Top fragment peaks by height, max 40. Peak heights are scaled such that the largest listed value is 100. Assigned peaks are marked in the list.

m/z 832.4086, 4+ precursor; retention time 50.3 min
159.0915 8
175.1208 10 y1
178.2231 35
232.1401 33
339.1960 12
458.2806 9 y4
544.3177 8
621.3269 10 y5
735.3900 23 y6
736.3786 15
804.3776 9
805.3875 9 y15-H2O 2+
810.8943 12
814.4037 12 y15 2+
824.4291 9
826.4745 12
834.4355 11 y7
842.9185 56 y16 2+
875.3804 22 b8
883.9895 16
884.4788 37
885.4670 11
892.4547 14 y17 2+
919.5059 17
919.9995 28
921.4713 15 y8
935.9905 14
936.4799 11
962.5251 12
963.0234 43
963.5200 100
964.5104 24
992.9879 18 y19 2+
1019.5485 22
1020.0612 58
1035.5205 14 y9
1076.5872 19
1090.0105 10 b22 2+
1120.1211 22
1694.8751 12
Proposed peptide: AAEYMTHAPLGSLNSVGGVATEINSVNYVSPR + a sodium ion in place of a proton (+21.982 Da) (site open) (low)
Neutral mass: 3325.605 Da

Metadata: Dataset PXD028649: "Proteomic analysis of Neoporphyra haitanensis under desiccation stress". This one is from Pyropia haitanensis. Conditions of this sample: material: thalli; treatment: desiccation to 5% relative water content. Digested with trypsin. The spectra come from Orbitrap Fusion Lumos, and fragmentation was by HCD.